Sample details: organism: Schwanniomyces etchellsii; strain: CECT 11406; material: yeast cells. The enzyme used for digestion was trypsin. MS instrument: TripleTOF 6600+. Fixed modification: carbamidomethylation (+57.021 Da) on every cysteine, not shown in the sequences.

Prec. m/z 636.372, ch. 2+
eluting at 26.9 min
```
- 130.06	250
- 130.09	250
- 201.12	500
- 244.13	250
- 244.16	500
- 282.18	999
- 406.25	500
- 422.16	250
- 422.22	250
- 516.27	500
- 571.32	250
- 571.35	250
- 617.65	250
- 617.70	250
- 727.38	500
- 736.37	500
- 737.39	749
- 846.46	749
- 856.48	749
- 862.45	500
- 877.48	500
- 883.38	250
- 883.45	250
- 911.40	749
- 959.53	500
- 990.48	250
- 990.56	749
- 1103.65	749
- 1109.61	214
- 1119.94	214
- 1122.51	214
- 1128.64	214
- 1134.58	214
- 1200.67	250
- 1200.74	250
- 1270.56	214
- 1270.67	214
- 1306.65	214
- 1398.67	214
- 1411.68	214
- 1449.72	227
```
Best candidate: APLLGFQSLTPK, 0.90
Modified residues: none; Molecular formula: C60H98N14O16; Calculated mass: 1270.7285 Da; Observed mass: 1270.729 Da
Annotated peaks: y1-NH3 at 130.09 | y2 at 244.16 | b3 at 282.18 | y8 at 877.48 | y9 at 990.56 | y10 at 1103.65